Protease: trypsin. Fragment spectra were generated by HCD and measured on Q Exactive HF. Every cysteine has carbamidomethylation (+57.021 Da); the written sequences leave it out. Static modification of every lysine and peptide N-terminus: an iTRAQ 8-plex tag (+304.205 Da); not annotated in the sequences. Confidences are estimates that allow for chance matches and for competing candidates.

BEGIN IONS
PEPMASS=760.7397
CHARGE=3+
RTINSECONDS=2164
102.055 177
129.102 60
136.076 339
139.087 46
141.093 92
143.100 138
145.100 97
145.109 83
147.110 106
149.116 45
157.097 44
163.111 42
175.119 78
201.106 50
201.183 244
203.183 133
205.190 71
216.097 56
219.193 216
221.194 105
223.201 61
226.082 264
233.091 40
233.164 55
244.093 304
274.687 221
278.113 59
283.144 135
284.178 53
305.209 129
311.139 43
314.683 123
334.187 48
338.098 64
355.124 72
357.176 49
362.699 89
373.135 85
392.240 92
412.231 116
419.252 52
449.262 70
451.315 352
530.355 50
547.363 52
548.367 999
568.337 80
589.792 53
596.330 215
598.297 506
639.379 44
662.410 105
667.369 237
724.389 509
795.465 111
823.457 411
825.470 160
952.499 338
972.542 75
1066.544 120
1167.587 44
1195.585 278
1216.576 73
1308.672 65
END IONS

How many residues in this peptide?
It contains 15 residues.

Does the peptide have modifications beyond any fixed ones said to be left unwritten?
Nope.

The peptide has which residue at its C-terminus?
Lysine, i.e. K.

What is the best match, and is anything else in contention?
SGFAGVENELFYNPK (99%)

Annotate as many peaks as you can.
451.315 (y_1), 548.367 (y_2), 274.687 (y_2²⁺), 662.410 (y_3), 825.470 (y_4), 972.542 (y_5), 392.240 (b_1), 449.262 (b_2), 596.330 (b_3), 667.369 (b_4), 724.389 (b_5), 823.457 (b_6), 952.499 (b_7), 1066.544 (b_8), 1195.585 (b_9), 1308.672 (b_10), 530.355 (y_2-H2O), 568.337 (a_3), 795.465 (a_6), 1167.587 (a_9), 129.102 (internal-GV-CO), 157.097 (internal-GV), 216.097 (internal-EN-CO), 226.082 (internal-EN-H2O), 244.093 (internal-EN), 278.113 (internal-YN), 283.144 (internal-FY-CO), 311.139 (internal-FY), 355.124 (internal-ENE-H2O), 357.176 (internal-NEL), 373.135 (internal-ENE), 102.055 (imm E), 136.076 (imm Y), 305.209 (tag ion)